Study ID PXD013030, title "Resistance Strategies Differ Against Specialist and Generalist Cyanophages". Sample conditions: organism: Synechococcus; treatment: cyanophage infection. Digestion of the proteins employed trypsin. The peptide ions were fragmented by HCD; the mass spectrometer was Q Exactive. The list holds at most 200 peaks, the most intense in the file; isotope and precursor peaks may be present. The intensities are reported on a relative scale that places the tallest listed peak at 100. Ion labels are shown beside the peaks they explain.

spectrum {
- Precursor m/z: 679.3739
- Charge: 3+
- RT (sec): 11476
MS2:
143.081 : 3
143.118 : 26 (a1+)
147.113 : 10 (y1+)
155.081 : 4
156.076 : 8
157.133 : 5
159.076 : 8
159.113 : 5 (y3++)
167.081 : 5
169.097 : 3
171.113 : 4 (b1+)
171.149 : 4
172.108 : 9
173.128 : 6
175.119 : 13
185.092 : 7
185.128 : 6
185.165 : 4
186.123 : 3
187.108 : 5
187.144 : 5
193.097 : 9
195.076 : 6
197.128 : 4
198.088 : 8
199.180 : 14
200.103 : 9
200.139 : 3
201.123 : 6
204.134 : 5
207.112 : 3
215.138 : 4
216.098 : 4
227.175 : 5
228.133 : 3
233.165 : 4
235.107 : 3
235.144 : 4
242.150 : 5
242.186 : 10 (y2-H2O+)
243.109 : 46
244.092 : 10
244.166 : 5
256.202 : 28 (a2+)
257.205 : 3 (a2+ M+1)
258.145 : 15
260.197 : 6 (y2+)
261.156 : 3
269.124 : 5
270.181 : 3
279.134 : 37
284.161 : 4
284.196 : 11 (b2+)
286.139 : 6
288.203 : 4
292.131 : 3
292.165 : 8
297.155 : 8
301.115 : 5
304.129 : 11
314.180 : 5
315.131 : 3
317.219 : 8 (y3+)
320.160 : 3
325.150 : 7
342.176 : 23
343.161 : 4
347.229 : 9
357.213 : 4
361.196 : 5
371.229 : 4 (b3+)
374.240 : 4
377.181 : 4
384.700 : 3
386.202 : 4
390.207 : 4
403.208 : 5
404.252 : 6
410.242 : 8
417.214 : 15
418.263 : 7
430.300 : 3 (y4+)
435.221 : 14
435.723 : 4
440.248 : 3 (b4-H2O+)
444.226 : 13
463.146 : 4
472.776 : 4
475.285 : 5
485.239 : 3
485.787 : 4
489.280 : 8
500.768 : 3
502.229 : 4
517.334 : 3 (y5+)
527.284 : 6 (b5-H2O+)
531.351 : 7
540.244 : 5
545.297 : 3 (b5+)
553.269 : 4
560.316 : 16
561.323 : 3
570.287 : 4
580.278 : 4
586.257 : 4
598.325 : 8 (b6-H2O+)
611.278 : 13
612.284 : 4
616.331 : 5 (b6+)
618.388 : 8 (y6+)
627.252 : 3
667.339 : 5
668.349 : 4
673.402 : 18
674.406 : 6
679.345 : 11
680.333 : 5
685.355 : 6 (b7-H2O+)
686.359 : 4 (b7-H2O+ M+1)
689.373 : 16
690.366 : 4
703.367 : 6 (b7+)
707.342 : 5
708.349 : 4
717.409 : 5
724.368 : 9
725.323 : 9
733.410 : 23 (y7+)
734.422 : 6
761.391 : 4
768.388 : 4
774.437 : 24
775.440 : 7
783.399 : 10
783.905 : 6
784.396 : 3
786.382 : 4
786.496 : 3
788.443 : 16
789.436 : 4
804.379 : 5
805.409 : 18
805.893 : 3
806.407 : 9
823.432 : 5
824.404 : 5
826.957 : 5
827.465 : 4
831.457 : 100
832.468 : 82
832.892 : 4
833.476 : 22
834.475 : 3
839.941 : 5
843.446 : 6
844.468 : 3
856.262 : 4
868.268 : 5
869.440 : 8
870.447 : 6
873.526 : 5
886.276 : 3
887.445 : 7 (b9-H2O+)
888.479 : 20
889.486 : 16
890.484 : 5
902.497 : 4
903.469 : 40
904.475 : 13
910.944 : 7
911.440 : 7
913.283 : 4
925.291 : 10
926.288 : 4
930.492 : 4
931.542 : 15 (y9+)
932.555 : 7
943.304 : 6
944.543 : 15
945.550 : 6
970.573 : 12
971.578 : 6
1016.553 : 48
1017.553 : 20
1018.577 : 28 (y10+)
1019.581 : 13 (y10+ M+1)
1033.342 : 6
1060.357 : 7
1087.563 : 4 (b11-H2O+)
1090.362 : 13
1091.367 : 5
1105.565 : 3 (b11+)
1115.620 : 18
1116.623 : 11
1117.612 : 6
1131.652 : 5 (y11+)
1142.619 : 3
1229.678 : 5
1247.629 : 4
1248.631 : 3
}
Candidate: [Carbamidomethyl]-LISSSASTTLSVVDTSIGIK
Certainty: 0.65
Measured neutral mass: 2035.100 Da